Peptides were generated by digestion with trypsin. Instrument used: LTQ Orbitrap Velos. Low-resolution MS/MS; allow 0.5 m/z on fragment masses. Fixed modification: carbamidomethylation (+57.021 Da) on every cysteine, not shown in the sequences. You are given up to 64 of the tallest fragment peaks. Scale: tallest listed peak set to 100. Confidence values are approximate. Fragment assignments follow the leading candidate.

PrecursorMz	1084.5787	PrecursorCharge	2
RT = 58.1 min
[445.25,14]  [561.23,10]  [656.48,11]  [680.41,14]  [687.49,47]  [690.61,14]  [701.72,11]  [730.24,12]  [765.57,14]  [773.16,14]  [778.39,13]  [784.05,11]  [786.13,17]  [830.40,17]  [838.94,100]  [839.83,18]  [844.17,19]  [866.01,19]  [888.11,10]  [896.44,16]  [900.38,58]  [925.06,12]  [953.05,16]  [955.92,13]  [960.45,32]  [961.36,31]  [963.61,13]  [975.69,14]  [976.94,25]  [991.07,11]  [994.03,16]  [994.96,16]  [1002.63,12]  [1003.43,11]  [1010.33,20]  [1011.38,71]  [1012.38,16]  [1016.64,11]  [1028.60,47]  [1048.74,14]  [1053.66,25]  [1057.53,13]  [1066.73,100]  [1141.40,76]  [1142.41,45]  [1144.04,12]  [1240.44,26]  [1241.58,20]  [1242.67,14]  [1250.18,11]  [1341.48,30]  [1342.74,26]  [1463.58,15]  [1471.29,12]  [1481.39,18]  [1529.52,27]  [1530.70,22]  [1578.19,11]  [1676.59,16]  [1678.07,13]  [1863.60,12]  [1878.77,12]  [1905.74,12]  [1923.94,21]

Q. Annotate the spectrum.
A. y4 at 445.25, y6 +NK at 687.49, y7 +V at 786.13, y8 +N at 900.38, y9 +Q at 1028.60, y10 +I at 1141.40, y11 +V at 1240.44, y12 +T at 1341.48, y14 +ST at 1529.52, y15 +F at 1676.59, y15(2+) at 838.94, y16(2+) +D at 896.44, y17(2+) +G at 925.06, y18(2+) +A at 960.45, b14 at 1481.39, y9-18 at 1010.33, b14-18 at 1463.58, b18-17 at 1905.74, y10+i at 1142.41, y11+i at 1241.58, y14+i at 1530.70

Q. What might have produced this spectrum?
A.
  FTAGDFSTTVIQNVNKAQVK: very high, 99%